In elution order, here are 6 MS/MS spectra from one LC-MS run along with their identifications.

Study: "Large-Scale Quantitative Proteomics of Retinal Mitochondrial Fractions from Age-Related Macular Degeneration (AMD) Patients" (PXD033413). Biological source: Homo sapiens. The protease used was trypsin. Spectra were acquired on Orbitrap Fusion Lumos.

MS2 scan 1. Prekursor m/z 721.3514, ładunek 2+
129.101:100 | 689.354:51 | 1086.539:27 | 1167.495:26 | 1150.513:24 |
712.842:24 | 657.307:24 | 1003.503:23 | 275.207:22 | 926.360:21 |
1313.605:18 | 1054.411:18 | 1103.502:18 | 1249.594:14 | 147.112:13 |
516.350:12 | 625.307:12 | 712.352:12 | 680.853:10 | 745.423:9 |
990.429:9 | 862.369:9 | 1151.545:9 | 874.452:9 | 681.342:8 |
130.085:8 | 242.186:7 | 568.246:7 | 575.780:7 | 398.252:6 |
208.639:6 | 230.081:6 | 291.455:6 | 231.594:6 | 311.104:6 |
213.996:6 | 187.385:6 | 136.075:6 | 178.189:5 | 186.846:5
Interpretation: KYM(+15.99)EENDQLKK (confidence 0.99)
Calculated mass: 1440.6919 Da
Intensity explained: 78%
Bonds covered: 9 of 10
Residues whose order the peaks leave open: N6-D7
Assignments:
129.101:100 <y1-H2O> | 689.354:51 <precursor-CH4SO^2> | 1086.539:27 <y9-CH4SO> | 1167.495:26 <b9> | 1150.513:24 <unassigned> |
712.842:24 <precursor-NH3^2> | 657.307:24 <y10^2> | 1003.503:23 <y8> | 275.207:22 <y2> | 926.360:21 <b7> |
1313.605:18 <y10> | 1054.411:18 <b8> | 1103.502:18 <b9-CH4SO> | 1249.594:14 <unassigned> | 147.112:13 <y1> |
516.350:12 <y4> | 625.307:12 <y10-CH4SO^2> | 712.352:12 <precursor-H2O^2> | 680.853:10 <unassigned> | 745.423:9 <y6> |
990.429:9 <unassigned> | 862.369:9 <unassigned> | 1151.545:9 <unassigned> | 874.452:9 <y7> | 681.342:8 <unassigned> |
130.085:8 <y1-NH3> | 242.186:7 <internal LK> | 568.246:7 <b4> | 575.780:7 <y9^2> | 398.252:6 <unassigned> |
208.639:6 <unassigned> | 230.081:6 <unassigned> | 291.455:6 <unassigned> | 231.594:6 <unassigned> | 311.104:6 <internal YM(+15.99)> |
213.996:6 <unassigned> | 187.385:6 <unassigned> | 136.075:6 <Y immonium> | 178.189:5 <unassigned> | 186.846:5 <unassigned>

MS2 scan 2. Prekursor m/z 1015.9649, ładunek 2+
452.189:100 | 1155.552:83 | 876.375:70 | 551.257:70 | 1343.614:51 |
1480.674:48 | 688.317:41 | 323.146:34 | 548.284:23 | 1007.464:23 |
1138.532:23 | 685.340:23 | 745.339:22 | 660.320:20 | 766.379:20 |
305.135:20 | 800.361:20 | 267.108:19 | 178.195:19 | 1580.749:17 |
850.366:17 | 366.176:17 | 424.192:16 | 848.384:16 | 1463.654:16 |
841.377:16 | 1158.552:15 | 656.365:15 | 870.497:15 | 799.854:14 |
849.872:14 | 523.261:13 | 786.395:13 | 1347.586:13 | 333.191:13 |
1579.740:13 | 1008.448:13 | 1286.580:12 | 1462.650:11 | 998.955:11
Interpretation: GQHEVHGMPSANTHNTWK (confidence 0.99)
Calculated mass: 2029.9177 Da
Intensity explained: 80%
Bonds covered: 10 of 17
Residues whose order the peaks leave open: G1-H3, P9-N12, N15-T16, W17-K18
Assignments:
452.189:100 <b4> | 1155.552:83 <y10> | 876.375:70 <b8> | 551.257:70 <b5> | 1343.614:51 <y12> |
1480.674:48 <y13> | 688.317:41 <b6> | 323.146:34 <b3> | 548.284:23 <y4> | 1007.464:23 <unassigned> |
1138.532:23 <y10-NH3> | 685.340:23 <y5> | 745.339:22 <b7> | 660.320:20 <a6> | 766.379:20 <unassigned> |
305.135:20 <b3-H2O> | 800.361:20 <unassigned> | 267.108:19 <internal HE> | 178.195:19 <unassigned> | 1580.749:17 <y14 13C> |
850.366:17 <b16^2 13C> | 366.176:17 <internal HEV> | 424.192:16 <a4> | 848.384:16 <a8> | 1463.654:16 <y13-NH3> |
841.377:16 <unassigned> | 1158.552:15 <unassigned> | 656.365:15 <unassigned> | 870.497:15 <unassigned> | 799.854:14 <unassigned> |
849.872:14 <b16^2> | 523.261:13 <a5> | 786.395:13 <y6> | 1347.586:13 <unassigned> | 333.191:13 <y2> |
1579.740:13 <y14> | 1008.448:13 <unassigned> | 1286.580:12 <unassigned> | 1462.650:11 <y13-H2O> | 998.955:11 <unassigned>

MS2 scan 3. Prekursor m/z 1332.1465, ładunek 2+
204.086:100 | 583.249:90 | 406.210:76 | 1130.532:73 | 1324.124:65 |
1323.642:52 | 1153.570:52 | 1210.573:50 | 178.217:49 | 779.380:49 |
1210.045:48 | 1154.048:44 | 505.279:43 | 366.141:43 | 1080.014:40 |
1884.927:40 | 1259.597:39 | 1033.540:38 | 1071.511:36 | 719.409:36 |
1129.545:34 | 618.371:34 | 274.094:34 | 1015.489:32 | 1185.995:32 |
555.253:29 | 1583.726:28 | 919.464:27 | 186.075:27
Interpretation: KDDSHPVHVDNC(+57.02)ILNAETLVC(+57.02)VK (confidence 0.90)
Calculated mass: 2662.2843 Da
Intensity explained: 59%
Bonds covered: 10 of 22
Residues whose order the peaks leave open: K1-D2, D3-H5, P6-V7, H8-V9, N11-L14, N15-E17, C21-K23
Assignments:
204.086:100 <unassigned> | 583.249:90 <b5> | 406.210:76 <y3> | 1130.532:73 <b10> | 1324.124:65 <unassigned> |
1323.642:52 <precursor-NH3^2> | 1153.570:52 <unassigned> | 1210.573:50 <y21^2> | 178.217:49 <unassigned> | 779.380:49 <b7> |
1210.045:48 <unassigned> | 1154.048:44 <unassigned> | 505.279:43 <y4> | 366.141:43 <unassigned> | 1080.014:40 <b19^2> |
1884.927:40 <y16> | 1259.597:39 <y22-NH3^2> | 1033.540:38 <y9> | 1071.511:36 <b19-NH3^2> | 719.409:36 <y6> |
1129.545:34 <b20^2> | 618.371:34 <y5> | 274.094:34 <unassigned> | 1015.489:32 <b9> | 1185.995:32 <unassigned> |
555.253:29 <a5> | 1583.726:28 <unassigned> | 919.464:27 <unassigned> | 186.075:27 <unassigned>

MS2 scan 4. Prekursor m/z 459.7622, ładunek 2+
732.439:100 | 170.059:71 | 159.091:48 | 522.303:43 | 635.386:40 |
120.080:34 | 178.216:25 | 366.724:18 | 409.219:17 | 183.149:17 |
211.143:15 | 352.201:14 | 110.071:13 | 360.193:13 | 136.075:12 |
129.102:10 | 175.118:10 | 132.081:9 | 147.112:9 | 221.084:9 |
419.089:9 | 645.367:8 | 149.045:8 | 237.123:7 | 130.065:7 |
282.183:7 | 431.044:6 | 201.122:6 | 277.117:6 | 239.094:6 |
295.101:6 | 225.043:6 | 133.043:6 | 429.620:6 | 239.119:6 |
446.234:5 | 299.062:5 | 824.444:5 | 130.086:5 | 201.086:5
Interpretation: WPLLFSR (confidence 0.99)
Calculated mass: 917.5123 Da
Intensity explained: 53%
Bonds covered: 5 of 6
Residues whose order the peaks leave open: F5-S6
Assignments:
732.439:100 <y6> | 170.059:71 <unassigned> | 159.091:48 <W immonium> | 522.303:43 <y4> | 635.386:40 <y5> |
120.080:34 <F immonium> | 178.216:25 <unassigned> | 366.724:18 <y6^2> | 409.219:17 <y3> | 183.149:17 <internal PL-CO> |
211.143:15 <internal PL> | 352.201:14 <unassigned> | 110.071:13 <unassigned> | 360.193:13 <unassigned> | 136.075:12 <unassigned> |
129.102:10 <unassigned> | 175.118:10 <y1> | 132.081:9 <unassigned> | 147.112:9 <unassigned> | 221.084:9 <unassigned> |
419.089:9 <unassigned> | 645.367:8 <unassigned> | 149.045:8 <unassigned> | 237.123:7 <unassigned> | 130.065:7 <unassigned> |
282.183:7 <unassigned> | 431.044:6 <unassigned> | 201.122:6 <unassigned> | 277.117:6 <unassigned> | 239.094:6 <unassigned> |
295.101:6 <unassigned> | 225.043:6 <unassigned> | 133.043:6 <unassigned> | 429.620:6 <unassigned> | 239.119:6 <unassigned> |
446.234:5 <unassigned> | 299.062:5 <unassigned> | 824.444:5 <unassigned> | 130.086:5 <unassigned> | 201.086:5 <unassigned>

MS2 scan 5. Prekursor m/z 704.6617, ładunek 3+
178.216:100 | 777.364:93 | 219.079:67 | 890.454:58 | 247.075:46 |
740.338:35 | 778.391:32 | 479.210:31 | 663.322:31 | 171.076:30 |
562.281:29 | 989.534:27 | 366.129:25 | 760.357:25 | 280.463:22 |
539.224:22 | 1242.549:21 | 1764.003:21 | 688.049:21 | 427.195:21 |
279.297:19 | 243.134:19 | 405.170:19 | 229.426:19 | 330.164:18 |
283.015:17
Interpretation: DMLESPDFSTVLNTC(+57.02)LNR (confidence 0.90)
Calculated mass: 2110.9663 Da
Intensity explained: 48%
Bonds covered: 6 of 17
Residues whose order the peaks leave open: D1-M2, L3-T10, C15-R18
Assignments:
178.216:100 <unassigned> | 777.364:93 <y6> | 219.079:67 <a2> | 890.454:58 <y7> | 247.075:46 <b2> |
740.338:35 <unassigned> | 778.391:32 <unassigned> | 479.210:31 <unassigned> | 663.322:31 <y5> | 171.076:30 <unassigned> |
562.281:29 <y4> | 989.534:27 <y8> | 366.129:25 <unassigned> | 760.357:25 <y13-NH3^2> | 280.463:22 <unassigned> |
539.224:22 <unassigned> | 1242.549:21 <unassigned> | 1764.003:21 <unassigned> | 688.049:21 <unassigned> | 427.195:21 <unassigned> |
279.297:19 <unassigned> | 243.134:19 <internal LE> | 405.170:19 <unassigned> | 229.426:19 <unassigned> | 330.164:18 <internal LES> |
283.015:17 <unassigned>

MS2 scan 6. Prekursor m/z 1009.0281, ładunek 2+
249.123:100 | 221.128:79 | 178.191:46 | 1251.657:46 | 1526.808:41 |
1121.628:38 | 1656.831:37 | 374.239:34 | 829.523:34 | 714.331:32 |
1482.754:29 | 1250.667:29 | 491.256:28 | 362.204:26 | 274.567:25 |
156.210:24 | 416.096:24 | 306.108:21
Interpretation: TFLEYLEYEKDVLNIK (confidence 0.90)
Calculated mass: 2016.0456 Da
Intensity explained: 59%
Bonds covered: 7 of 15
Residues whose order the peaks leave open: T1-F2, Y5-L6, Y8-E9, K10-L13, N14-K16
Assignments:
249.123:100 <b2> | 221.128:79 <a2> | 178.191:46 <unassigned> | 1251.657:46 <unassigned> | 1526.808:41 <y12> |
1121.628:38 <y9> | 1656.831:37 <unassigned> | 374.239:34 <y3> | 829.523:34 <y7> | 714.331:32 <unassigned> |
1482.754:29 <unassigned> | 1250.667:29 <y10> | 491.256:28 <b4> | 362.204:26 <b3> | 274.567:25 <unassigned> |
156.210:24 <unassigned> | 416.096:24 <unassigned> | 306.108:21 <unassigned>